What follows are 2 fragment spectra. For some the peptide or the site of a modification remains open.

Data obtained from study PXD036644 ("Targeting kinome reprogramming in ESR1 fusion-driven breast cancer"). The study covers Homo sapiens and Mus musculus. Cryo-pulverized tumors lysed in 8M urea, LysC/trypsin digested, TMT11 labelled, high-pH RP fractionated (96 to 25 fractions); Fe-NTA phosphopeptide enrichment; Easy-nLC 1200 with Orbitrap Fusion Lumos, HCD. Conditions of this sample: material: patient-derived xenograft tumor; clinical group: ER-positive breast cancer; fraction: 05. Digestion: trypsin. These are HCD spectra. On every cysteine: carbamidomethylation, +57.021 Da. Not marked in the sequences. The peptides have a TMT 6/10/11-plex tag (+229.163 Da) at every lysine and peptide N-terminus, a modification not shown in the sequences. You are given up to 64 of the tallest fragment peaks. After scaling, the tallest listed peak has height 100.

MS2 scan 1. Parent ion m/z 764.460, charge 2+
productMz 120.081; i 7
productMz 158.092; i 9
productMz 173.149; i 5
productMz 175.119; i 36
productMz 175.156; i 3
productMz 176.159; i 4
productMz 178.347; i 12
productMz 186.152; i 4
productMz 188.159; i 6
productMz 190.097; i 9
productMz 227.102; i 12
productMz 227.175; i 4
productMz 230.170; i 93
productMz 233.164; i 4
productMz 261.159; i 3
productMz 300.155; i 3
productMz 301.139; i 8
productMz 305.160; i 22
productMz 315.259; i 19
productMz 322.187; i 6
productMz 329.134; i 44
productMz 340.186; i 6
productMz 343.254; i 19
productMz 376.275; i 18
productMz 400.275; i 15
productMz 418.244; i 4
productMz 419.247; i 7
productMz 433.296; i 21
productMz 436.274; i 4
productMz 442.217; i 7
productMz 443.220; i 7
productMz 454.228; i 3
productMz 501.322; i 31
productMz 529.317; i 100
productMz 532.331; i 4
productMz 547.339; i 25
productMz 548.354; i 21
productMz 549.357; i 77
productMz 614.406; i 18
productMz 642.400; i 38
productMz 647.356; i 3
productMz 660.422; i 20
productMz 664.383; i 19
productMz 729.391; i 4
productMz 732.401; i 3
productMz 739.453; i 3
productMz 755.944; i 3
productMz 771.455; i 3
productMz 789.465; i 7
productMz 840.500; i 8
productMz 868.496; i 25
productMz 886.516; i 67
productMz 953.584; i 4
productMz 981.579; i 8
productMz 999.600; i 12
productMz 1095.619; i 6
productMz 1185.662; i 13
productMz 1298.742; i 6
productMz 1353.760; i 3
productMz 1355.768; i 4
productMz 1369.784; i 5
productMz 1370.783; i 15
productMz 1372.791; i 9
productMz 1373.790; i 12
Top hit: LGELPEINGK (confidence 0.65); alternatively LGELPELNGK (confidence 0.35)
Mass alone cannot separate the I and L versions.
Ion assignments for the leading candidate: 227.102 int(PE), 230.170 whole tag, 300.155 int(GEL), 315.259 a1, 340.186 int(ELP), 343.254 b1, 376.275 y1, 400.275 b2, 433.296 y2, 454.228 int(PEIN), 501.322 a3, 529.317 b3, 547.339 y3, 614.406 a4, 642.400 b4, 660.422 y4, 739.453 b5, 755.944 precursor-NH3^2, 771.455 y5-H2O, 789.465 y5, 840.500 a6, 868.496 b6, 886.516 y6, 953.584 a7, 981.579 b7, 999.600 y7, 1095.619 b8, 1185.662 y9

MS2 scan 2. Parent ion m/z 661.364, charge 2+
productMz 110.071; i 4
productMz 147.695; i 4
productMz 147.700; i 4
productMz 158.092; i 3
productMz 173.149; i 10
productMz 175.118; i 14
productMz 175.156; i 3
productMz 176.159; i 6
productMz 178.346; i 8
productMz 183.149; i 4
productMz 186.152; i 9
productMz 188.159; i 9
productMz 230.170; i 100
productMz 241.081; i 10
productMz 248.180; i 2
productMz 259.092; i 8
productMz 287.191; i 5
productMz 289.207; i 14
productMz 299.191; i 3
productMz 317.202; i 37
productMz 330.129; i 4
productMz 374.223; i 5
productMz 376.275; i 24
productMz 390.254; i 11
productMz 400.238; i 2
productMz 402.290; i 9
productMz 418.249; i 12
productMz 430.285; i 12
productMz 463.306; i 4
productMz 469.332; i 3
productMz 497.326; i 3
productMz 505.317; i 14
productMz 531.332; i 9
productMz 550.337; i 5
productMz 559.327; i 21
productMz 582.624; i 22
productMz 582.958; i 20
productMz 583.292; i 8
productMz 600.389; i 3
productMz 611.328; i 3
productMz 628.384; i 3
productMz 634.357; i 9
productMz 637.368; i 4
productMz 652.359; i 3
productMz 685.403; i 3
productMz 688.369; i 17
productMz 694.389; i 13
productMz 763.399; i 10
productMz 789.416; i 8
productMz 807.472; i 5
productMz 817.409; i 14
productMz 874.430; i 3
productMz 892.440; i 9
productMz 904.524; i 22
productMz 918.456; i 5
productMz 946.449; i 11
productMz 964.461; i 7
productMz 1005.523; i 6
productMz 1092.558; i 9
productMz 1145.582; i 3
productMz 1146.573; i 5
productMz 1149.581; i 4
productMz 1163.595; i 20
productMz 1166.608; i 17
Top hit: SLEEEEK (confidence 0.50); alternatively SIEEEEK (confidence 0.50)
Mass alone cannot separate the I and L versions.
Ion assignments for the leading candidate: 230.170 whole tag, 289.207 a1, 317.202 b1, 376.275 y1, 402.290 a2, 430.285 b2, 505.317 y2, 531.332 a3, 559.327 b3, 634.357 y3, 652.359 precursor-H2O^2, 688.369 b4, 763.399 y4, 789.416 a5, 817.409 b5, 874.430 y5-H2O, 892.440 y5, 918.456 a6, 946.449 b6, 1005.523 y6